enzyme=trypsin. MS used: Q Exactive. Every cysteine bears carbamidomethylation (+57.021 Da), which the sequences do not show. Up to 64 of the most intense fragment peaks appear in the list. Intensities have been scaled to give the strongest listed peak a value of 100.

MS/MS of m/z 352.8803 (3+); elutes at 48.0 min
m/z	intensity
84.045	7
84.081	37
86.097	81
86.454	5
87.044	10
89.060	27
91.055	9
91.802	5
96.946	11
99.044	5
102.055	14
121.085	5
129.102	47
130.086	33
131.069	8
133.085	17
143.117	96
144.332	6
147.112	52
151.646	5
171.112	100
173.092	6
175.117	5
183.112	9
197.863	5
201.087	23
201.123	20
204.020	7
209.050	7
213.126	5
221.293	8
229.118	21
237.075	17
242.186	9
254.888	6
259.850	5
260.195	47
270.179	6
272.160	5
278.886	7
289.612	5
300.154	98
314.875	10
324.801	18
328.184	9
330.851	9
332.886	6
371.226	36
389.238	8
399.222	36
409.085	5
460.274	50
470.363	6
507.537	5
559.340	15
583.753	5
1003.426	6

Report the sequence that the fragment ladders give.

Neutral mass 1055.619 Da (precursor m/z 352.8803, 3+).

y fragments, read from the C-terminus, starting with one water and one proton (19.018):
y1 147.112: +128.094 = K
y2 260.195: +113.083 = L/I
y3 389.238: +129.043 = E
y4 460.274: +71.036 = A
y5 559.340: +99.066 = V
MH+ exceeds the last y ion by 497.29, corresponding to a gap, left open

b ions, from the N-terminus, starting at a proton (1.007):
b2 171.112: +170.105 = maybe A + V, or G + L/I; order not shown
b3 300.154: +129.042 = E
b4 399.222: +99.068 = V

The complement of y 559.340 lies 99.07 from b 399.222: V

Combined: {170.105}EVVVAELK. These steps give only the mass of each gap. L is written for L/I.

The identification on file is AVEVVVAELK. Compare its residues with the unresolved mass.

Gap 170.105 -> AV (170.106)
Peptide mass: 1055.623 Da (calculated).

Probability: 99%
Fragment annotation:
171.112,b2+
300.154,b3+
143.117,a2+
86.097,L/I immonium
147.112,y1+
460.274,y4+
129.102,y1-H2O+
260.195,y2+
84.081,K-NH3 immonium
399.222,b4+
371.226,y3-H2O+
130.086,y1-NH3+
201.087,int(AE)
229.118,int(VE)
201.123,int(VE-CO)
559.340,y5+
102.055,E immonium
328.184,int(VEV)
242.186,y2-H2O+
389.238,y3+
84.045,E-H2O immonium
173.092,int(AE-CO)
270.179,int(VVA)
272.160,a3+